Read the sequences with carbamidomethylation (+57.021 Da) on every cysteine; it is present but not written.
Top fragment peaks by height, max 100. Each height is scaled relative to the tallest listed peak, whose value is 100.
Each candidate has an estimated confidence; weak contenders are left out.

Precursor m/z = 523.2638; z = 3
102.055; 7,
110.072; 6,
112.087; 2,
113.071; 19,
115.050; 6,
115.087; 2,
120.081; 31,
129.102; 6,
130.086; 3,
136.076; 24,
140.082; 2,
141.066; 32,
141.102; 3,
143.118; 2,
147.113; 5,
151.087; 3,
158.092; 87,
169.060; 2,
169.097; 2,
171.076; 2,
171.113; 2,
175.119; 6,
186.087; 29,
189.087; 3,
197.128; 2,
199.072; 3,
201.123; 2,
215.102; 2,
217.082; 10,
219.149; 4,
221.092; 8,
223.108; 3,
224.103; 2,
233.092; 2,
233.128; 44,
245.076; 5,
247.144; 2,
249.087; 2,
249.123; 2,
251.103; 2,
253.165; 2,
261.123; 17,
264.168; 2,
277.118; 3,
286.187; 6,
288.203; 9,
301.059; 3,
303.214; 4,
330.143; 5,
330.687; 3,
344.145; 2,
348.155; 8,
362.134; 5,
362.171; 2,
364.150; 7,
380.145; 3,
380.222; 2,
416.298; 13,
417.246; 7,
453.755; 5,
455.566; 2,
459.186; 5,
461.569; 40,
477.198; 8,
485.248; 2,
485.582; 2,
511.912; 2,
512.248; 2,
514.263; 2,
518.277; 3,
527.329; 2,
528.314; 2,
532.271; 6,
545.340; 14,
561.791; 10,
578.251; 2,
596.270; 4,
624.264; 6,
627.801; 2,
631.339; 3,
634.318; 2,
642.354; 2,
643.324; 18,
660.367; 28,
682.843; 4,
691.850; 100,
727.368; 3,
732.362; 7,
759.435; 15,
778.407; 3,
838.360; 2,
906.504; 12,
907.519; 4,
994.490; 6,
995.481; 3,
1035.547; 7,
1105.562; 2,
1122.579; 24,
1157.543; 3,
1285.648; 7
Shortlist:
1. NAPYSEFVDEIRK 99%
Modified residues: none; Formula: C70H106N18O23; Mass error: +1.1 ppm; Matched intensity: 80%; Backbone bonds with an ion: 12 of 12; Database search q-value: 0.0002; Source protein: Bm14711 (bma-unc-60, A0A0J9XNC8); Residues: 58-70; Taxon: Brugia malayi; Precursor neutral mass: 1566.770 Da
Annotation: 102.055: immonium E, 112.087: immonium R-NH3, 120.081: immonium F, 129.102: y1-H2O, 130.086: y1-NH3, 136.076: immonium Y, 141.102: AP-CO internal, 147.113: y1, 158.092: a2, 169.060: b2-NH3, 169.097: AP internal, 186.087: b2, 189.087: SE-CO internal, 199.072: SE-H2O internal, 215.102: VD internal, 217.082: SE internal, 219.149: FV-CO internal, 223.108: YS-CO internal, 233.092: YS-H2O internal, 233.128: PY-CO internal, 245.076: DE internal, 247.144: FV internal, 249.123: EF-CO internal, 251.103: YS internal, 261.123: PY internal, 264.168: y4-H2O++, 277.118: EF internal, 286.187: y2-NH3, 303.214: y2, 330.143: PYS-H2O internal, 330.687: y5++, 344.145: VDE internal, 348.155: PYS internal, 362.134: YSE-H2O internal, 362.171: FVD internal, 364.150: SEF internal, 380.145: YSE internal, 380.222: y6++, 416.298: y3, 453.755: y7++, 461.569: y11+++, 477.198: PYSE internal, 485.248: y12+++, 485.582: y12+++ isotope, 514.263: DEIR internal, 518.277: y8++, 527.329: y4-H2O, 528.314: y4-NH3, 545.340: y4, 561.791: y9++, 624.264: PYSEF internal, 634.318: y10-H2O++, 642.354: y5-H2O, 643.324: y10++, 660.367: y5, 682.843: y11-H2O++, 691.850: y11++, 727.368: y12++, 759.435: y6, 906.504: y7, 1035.547: y8, 1105.562: y9-NH3, 1122.579: y9, 1285.648: y10

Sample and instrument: Organism(s): Brugia malayi. The sample: material: whole worms; time: adult male; treatment: PNGase F deglycosylation in 18O water; extract: total tryptic peptides (no enrichment). The protease here was trypsin. Spectra were acquired on Q Exactive.